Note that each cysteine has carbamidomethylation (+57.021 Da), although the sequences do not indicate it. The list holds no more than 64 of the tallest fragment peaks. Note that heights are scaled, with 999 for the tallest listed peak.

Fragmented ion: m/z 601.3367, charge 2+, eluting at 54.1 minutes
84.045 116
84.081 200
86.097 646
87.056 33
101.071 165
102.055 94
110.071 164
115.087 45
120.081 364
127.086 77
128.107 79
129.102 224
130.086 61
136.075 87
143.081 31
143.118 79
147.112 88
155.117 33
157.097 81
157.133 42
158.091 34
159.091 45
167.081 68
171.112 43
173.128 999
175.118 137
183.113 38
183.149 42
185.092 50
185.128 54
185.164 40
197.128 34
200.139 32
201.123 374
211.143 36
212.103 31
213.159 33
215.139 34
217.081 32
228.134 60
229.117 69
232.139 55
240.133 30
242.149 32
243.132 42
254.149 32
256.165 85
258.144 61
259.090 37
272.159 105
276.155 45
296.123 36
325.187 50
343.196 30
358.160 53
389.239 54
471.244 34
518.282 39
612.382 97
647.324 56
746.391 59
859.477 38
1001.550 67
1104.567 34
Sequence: TVAALVEELEK [0.99]
PTMs: none | Monoisotopic mass: 1200.6602 Da | Error: -1.1 ppm | Matched intensity: 69% | Bonds covered: 9 of 10 | Residues the ladder does not order: T1-V2
Fragment annotation: 147.112 y1, 276.155 y2, 389.239 y3, 518.282 y4, 647.324 y5, 746.391 y6, 859.477 y7, 1001.550 y9, 201.123 b2, 272.159 b3, 343.196 b4, 129.102 y1-H2O, 130.086 y1-NH3, 258.144 y2-H2O, 183.113 b2-H2O, 254.149 b3-H2O, 325.187 b4-H2O, 173.128 a2, 115.087 internal AA-CO, 143.081 internal AA, 143.118 internal VA-CO, 157.133 internal AL-CO, 171.112 internal VA, 185.128 internal AL, 185.164 internal LV-CO, 213.159 internal LV, 215.139 internal EL-CO, 229.117 internal VE, 242.149 internal VAA, 243.132 internal EL, 256.165 internal AAL, 259.090 internal EE, 358.160 internal VEE, 471.244 internal LVEE, 84.045 E-H2O immonium, 84.081 K-NH3 immonium, 86.097 L/I immonium, 102.055 E immonium

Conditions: Protease: trypsin. Fragmentation method: HCD.